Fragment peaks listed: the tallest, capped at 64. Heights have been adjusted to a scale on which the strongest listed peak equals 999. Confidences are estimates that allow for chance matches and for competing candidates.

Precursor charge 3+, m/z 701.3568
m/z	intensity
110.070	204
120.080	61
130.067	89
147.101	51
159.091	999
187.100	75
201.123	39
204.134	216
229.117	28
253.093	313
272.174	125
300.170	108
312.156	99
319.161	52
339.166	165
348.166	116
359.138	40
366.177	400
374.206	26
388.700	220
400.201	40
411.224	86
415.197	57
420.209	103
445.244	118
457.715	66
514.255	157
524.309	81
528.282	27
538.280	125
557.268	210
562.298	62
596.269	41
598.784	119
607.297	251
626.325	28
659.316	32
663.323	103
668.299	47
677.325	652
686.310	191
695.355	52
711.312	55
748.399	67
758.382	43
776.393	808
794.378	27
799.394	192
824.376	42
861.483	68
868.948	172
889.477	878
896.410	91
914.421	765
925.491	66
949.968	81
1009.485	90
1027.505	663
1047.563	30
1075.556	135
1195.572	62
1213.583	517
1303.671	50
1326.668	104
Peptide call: HDIPVDVLWLDIEHTDGK
Certainty: confident, 99%
Runners-up: none close
Modifications: none
Molecular formula: C95H144N24O30
Monoisotopic mass: 2101.0480 Da
Mass error: +0.3 ppm
Explained intensity: 94%
Cleavages seen: 14 of 17
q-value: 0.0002
Neutral mass: 2101.049 Da
Assignments: 110.070 Imm-H; 159.091 Imm-W; 201.123 int(DI-CO); 204.134 y2; 229.117 int(DI); 253.093 b2; 272.174 int(LW-CO); 300.170 int(LW); 312.156 int(PVD); 319.161 y3; 339.166 b6^2; 348.166 b3-H2O; 366.177 b3; 388.700 b7^2; 400.201 y7^2; 411.224 int(PVDV); 415.197 int(WLD); 420.209 y4; 445.244 b8^2; 457.715 y8^2; 514.255 y9^2; 524.309 int(PVDVL); 528.282 int(LWLD); 538.280 b9^2; 557.268 y5; 562.298 b5; 598.784 y10-NH3^2; 607.297 y10^2; 659.316 b6-H2O; 668.299 y6-H2O; 677.325 b6; 686.310 y6; 695.355 precursor-H2O^3; 748.399 a7; 758.382 b7-H2O; 776.393 b7; 799.394 y7; 861.483 a8; 868.948 y15^2; 889.477 b8; 896.410 y8-H2O; 914.421 y8; 925.491 y16^2; 949.968 b16^2; 1009.485 y9-H2O; 1027.505 y9; 1047.563 a9; 1075.556 b9; 1195.572 y10-H2O; 1213.583 y10; 1303.671 b11; 1326.668 y11

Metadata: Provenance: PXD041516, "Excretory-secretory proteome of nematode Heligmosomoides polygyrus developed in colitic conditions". The sample originates from Heligmosomoides polygyrus bakeri. Sample details: material: excretory-secretory products; time: L4 stage (6 days post infection). Digest: trypsin. Instrument | LTQ Orbitrap Elite.